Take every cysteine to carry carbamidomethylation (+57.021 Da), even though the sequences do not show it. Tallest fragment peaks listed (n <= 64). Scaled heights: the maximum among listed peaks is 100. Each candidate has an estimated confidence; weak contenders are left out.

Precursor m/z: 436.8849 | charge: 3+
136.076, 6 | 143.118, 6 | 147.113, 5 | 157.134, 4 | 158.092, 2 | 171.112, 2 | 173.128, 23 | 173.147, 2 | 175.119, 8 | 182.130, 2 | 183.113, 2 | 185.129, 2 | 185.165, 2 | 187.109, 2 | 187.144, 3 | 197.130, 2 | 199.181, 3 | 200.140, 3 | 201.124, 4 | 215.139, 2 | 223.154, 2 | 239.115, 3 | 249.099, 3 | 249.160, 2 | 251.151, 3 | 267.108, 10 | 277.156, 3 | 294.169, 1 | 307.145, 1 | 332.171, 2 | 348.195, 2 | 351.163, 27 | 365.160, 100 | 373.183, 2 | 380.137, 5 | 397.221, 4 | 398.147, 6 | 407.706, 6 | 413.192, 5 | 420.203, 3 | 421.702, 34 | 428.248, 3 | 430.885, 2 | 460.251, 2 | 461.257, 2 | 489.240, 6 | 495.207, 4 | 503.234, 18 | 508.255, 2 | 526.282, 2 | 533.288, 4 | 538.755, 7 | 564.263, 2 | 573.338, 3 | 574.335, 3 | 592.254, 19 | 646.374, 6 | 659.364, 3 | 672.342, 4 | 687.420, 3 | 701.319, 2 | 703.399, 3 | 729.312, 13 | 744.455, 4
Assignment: HEMPPHIYAIT
Est. probability: 99%
PTMs: none; Monoisotopic mass: 1307.6332 Da; Precursor error: -0.3 ppm; Share of listed intensity explained: 60%; Cleavages seen: 8 of 10; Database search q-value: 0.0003; Species: Homo sapiens; Neutral mass: 1307.633 Da
Matched peaks: 136.076 is imm(Y) | 157.134 is int. AI-CO | 185.129 is int. AI | 215.139 is y2-H2O | 223.154 is int. HI-CO | 239.115 is a2 | 249.099 is b2-H2O | 249.160 is int. IY-CO | 251.151 is int. HI | 267.108 is b2 | 277.156 is int. IY | 332.171 is int. PPH | 365.160 is b6++ | 380.137 is b3-H2O | 398.147 is b3 | 421.702 is b7++ | 430.885 is prec-H2O+++ | 495.207 is b4 | 503.234 is b8++ | 538.755 is b9++ | 564.263 is a5 | 592.254 is b5 | 701.319 is a6 | 729.312 is b6

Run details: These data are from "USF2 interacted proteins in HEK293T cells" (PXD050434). The sample is from Homo sapiens. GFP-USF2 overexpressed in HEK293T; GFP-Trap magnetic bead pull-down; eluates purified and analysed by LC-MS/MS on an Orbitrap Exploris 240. Digestion protease: trypsin. Instrument: Orbitrap Exploris 240; fragmentation: HCD.